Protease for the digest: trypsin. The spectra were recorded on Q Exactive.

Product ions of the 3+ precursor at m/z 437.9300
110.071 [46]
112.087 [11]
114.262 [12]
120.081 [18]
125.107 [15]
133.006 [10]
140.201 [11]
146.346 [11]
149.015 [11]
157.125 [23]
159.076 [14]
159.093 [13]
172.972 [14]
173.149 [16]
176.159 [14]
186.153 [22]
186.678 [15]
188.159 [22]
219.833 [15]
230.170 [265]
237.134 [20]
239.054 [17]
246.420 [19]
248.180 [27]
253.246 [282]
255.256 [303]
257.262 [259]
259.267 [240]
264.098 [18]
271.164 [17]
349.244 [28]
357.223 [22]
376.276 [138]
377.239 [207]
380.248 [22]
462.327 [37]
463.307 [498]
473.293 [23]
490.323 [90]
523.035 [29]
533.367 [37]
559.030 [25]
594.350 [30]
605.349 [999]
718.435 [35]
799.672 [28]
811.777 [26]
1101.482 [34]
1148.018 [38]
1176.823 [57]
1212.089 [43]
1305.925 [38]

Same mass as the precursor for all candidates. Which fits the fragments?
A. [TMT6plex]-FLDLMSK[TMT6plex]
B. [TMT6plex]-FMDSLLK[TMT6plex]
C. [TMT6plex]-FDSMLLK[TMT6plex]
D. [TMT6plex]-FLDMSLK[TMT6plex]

The answer is A, [TMT6plex]-FLDLMSK[TMT6plex].

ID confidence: firm
Marked peaks:
imm. F 120.081
intact tag 230.170
a(1) 349.244
y(1) 376.276
b(1) 377.239
a(2) 462.327
y(2) 463.307
b(2) 490.323
y(3) 594.350
b(3) 605.349
b(4) 718.435